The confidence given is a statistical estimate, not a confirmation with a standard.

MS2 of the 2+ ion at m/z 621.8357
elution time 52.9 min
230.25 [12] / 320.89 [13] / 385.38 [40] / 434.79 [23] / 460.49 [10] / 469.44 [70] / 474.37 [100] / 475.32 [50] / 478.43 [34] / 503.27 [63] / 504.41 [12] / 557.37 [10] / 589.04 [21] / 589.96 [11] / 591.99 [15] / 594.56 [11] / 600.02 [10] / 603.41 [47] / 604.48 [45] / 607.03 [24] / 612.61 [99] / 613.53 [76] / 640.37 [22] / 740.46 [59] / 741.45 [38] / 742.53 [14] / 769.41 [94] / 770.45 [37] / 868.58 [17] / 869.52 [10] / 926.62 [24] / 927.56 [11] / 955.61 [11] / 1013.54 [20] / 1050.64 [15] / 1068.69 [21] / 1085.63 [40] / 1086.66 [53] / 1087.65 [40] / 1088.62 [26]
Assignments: 474.37 is y4, 603.41 is y5, 740.46 is y6, 869.52 is y7, 926.62 is y8, 503.27 is b3, 640.37 is b4, 320.89 is b4 2+, 769.41 is b5, 385.38 is b5 2+, 868.58 is b6, 434.79 is b6 2+, 955.61 is b7, 478.43 is b7 2+, 1068.69 is b8, 1050.64 is b8-H2O, 612.61 is precursor-H2O 2+, 504.41 is b3 iso1, 770.45 is b5 iso1, 927.56 is y8 iso1
Best candidate: (+229.16)-SGEHEVSIR
Estimated confidence: very high
Close rivals: none
Modified residues: a TMT 6/10/11-plex tag on the N-terminus | Precursor error: +0.1 ppm | Bonds covered: 8 of 8 | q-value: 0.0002 | Taxon: Synechococcus elongatus | Neutral mass: 1241.657 Da | Order taken from the database: none

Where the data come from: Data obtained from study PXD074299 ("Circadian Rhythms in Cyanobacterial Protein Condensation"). Sampled organism(s): Synechococcus elongatus PCC 7942 = FACHB-805. The protease here was trypsin. Instrument = Orbitrap Fusion Lumos; fragmentation = CID. MS2 resolution: low (0.5 m/z tolerance).